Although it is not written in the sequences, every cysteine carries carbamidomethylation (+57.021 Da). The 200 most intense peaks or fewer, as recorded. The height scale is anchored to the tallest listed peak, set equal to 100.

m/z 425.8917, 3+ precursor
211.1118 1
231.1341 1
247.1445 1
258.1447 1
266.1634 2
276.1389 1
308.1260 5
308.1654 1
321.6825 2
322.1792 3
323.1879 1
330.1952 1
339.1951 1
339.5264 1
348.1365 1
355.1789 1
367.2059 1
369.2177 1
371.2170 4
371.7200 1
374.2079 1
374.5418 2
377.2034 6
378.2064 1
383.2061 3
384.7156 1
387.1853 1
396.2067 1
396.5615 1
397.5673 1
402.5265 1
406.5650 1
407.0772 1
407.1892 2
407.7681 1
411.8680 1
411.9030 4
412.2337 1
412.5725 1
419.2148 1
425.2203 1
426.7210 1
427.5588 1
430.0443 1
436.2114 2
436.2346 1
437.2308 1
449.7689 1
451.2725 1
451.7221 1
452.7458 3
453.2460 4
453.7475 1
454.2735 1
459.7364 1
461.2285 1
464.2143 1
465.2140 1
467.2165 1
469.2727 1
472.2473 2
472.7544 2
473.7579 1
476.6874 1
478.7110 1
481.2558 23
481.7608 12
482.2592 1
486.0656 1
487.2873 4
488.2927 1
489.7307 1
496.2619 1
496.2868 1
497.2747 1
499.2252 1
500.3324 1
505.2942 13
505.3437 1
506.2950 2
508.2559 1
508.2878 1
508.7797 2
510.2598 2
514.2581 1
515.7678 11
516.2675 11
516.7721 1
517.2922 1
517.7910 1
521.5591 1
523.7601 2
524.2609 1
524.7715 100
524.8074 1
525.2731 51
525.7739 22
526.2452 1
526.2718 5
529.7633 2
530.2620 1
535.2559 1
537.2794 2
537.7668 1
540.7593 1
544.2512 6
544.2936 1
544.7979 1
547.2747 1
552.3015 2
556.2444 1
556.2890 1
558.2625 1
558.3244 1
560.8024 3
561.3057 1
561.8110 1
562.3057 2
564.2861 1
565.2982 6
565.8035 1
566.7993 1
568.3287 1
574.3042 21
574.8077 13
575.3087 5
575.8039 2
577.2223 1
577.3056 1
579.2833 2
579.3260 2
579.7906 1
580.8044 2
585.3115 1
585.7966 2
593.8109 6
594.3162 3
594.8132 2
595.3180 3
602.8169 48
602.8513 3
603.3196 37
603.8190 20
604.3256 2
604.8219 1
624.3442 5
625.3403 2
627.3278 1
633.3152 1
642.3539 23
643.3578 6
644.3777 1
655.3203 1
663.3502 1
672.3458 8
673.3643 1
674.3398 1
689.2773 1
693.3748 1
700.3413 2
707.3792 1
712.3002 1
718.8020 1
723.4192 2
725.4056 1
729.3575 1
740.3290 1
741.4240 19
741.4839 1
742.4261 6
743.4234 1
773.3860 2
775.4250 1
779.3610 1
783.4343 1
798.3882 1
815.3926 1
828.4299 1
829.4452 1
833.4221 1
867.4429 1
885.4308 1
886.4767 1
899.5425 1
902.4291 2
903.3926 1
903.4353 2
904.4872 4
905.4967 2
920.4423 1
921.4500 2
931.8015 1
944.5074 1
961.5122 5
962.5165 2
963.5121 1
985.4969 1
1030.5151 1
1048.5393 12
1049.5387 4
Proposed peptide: AGVSGYVHKTEK - high, 99%
Formula: C56H90N16O18
Theoretical neutral mass: 1274.6619 Da
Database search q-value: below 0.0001
Observed mass: 1274.653 Da
Order taken from the database: T10-K12
Peaks accounted for:
ion	m/z
y2-H2O	258.1447
SGY internal	308.1260
y5^2+	321.6825
HKT internal	367.2059
y6^2+	371.2170
y6^2+ iso1	371.7200
y3	377.2034
y3 iso1	378.2064
y10^3+	383.2061
VSGY internal	407.1892
y7^2+	452.7458
y8-H2O^2+	472.2473
y8^2+	481.2558
y8^2+ iso1	481.7608
y8^2+ iso2	482.2592
y4-H2O	487.2873
y4-H2O iso1	488.2927
y4	505.2942
y4 iso1	506.2950
y9-H2O^2+	515.7678
y9-NH3^2+	516.2675
y9-NH3^2+ iso1	516.7721
y9^2+	524.7715
y9^2+ iso1	525.2731
y9^2+ iso2	525.7739
y9^2+ iso3	526.2718
b6	535.2559
b11-H2O^2+	556.2890
y10-H2O^2+	565.2982
y10-H2O^2+ iso1	565.8035
y10^2+	574.3042
y10^2+ iso1	574.8077
y10^2+ iso2	575.3087
y11-H2O^2+	593.8109
y11-H2O^2+ iso1	594.3162
y11-H2O^2+ iso2	594.8132
y11-H2O^2+ iso3	595.3180
y11^2+	602.8169
y11^2+ iso1	603.3196
y11^2+ iso2	603.8190
y11^2+ iso3	604.3256
y5-H2O	624.3442
y5	642.3539
y5 iso1	643.3578
y6-H2O	723.4192
y6	741.4240
y6 iso1	742.4261
y6 iso2	743.4234
y7-H2O	886.4767
y7	904.4872
y7 iso1	905.4967
y8	961.5122
y8 iso1	962.5165
y8 iso2	963.5121
y9-H2O	1030.5151
y9	1048.5393
y9 iso1	1049.5387

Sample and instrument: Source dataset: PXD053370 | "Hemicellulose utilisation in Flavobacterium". Sample from Flavobacterium sp. F52. The protease here was trypsin. Instrument | Orbitrap Fusion.